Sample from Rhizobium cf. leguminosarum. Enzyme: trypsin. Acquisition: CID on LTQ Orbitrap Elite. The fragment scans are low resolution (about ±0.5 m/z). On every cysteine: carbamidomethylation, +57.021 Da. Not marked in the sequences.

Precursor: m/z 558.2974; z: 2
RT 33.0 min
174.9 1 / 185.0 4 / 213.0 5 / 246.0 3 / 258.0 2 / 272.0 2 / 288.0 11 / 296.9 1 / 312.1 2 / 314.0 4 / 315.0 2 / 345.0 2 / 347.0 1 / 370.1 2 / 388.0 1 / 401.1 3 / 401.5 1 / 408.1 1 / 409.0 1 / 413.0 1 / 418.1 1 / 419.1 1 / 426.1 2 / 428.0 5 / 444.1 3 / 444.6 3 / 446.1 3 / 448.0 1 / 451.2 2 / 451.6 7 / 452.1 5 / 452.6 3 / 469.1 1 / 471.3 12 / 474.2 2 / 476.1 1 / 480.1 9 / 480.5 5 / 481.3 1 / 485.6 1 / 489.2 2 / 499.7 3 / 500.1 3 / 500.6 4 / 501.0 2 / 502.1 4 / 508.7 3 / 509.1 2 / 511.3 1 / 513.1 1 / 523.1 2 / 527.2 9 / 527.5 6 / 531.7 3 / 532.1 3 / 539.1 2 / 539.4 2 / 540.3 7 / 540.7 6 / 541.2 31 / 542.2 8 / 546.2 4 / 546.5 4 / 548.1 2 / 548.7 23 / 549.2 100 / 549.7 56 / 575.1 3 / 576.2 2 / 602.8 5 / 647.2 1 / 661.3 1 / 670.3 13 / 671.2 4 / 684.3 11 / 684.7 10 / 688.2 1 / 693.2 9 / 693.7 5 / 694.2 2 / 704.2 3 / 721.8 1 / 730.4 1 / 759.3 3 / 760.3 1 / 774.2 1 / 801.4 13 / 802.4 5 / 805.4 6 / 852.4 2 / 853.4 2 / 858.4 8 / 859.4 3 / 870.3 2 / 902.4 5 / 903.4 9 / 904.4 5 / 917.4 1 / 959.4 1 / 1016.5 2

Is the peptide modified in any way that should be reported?
Negative.

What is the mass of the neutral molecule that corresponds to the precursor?
Subtract 1.00728 from the m/z and multiply the result by 2: 1114.580 Da.

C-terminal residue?
That is arginine (R).

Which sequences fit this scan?
VGTGMEPVVAR
Assignment confidence: 99%

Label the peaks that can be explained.
prec-H2O 2+ (549.2) | y5 (541.2) | y7 (801.4) | y6 (670.3) | y9-H2O 2+ (471.3) | y9 2+ (480.1) | y5 13C (542.2) | y8 (858.4) | b5-H2O (428.0) | y7 13C (802.4) | y6 13C (671.2) | b6 (575.1) | y8 13C (859.4) | b5 (446.1) | y2 (246.0)